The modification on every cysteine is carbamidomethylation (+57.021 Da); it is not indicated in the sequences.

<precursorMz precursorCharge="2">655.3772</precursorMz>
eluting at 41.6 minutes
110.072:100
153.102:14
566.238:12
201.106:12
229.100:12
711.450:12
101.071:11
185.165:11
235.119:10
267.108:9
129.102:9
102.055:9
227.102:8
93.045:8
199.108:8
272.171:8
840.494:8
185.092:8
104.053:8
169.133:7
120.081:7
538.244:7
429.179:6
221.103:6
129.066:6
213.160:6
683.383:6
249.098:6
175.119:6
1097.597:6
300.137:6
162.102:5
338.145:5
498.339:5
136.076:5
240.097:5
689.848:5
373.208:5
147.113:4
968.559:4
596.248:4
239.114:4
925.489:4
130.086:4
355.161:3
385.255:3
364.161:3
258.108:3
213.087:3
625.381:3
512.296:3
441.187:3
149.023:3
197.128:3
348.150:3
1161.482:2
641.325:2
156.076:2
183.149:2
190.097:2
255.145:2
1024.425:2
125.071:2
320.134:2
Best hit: VLEQEGGVLLPR [99%]
Modified residues: none | Precursor mass error: -0.2 ppm | Share of listed intensity explained: 19% | Backbone bonds with an ion: 8 of 11 | Order not fixed by the main ion series: V1-L2, G6-V8
Fragment ions: {"711.450": "y7", "101.071": "Imm-Q", "185.165": "a2", "102.055": "Imm-E", "272.171": "y2", "840.494": "y8", "213.160": "b2", "175.119": "y1", "1097.597": "y10", "498.339": "y4", "968.559": "y9", "385.255": "y3", "255.145": "y2-NH3"}

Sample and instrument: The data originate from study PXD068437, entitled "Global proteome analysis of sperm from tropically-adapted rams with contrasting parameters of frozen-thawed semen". Sample species: Ovis aries. The sample: strain: hair sheep. The protein sample was treated with trypsin for digestion. The instrument used was Q Exactive Plus.